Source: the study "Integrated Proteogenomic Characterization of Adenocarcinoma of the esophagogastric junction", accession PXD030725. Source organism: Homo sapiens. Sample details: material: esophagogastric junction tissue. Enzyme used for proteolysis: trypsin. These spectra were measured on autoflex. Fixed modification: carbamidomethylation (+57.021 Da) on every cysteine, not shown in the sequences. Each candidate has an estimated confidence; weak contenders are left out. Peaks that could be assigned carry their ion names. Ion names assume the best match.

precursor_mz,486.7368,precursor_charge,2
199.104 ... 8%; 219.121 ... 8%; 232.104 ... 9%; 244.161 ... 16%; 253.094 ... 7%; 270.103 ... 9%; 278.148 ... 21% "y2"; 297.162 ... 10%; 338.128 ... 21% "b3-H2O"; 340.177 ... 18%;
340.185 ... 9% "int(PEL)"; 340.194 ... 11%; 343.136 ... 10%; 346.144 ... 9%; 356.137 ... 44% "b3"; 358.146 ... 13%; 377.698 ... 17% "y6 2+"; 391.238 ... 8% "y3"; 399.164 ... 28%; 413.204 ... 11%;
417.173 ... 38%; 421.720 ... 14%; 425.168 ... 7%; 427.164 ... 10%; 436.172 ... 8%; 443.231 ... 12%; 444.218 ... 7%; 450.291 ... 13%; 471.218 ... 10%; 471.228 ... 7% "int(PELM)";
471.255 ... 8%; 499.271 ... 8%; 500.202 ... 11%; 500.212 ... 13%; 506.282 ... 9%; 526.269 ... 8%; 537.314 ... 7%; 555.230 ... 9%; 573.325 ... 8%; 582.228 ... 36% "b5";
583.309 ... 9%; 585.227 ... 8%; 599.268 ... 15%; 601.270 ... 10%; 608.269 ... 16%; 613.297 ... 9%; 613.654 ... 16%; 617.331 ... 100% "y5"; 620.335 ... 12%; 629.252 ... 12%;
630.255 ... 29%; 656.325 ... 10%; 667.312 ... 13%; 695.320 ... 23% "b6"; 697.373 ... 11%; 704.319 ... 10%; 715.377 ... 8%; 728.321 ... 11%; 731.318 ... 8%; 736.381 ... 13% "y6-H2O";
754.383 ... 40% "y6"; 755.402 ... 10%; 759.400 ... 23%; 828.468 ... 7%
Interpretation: SMHPELMK, 98%
Molecular formula: C41H69N11O12S2
Error: +2.2 ppm
Explained intensity: 36%
From protein: Dedicator of cytokinesis protein 11 (DOCK11, Q5JSL3)
Observed mass: 971.459 Da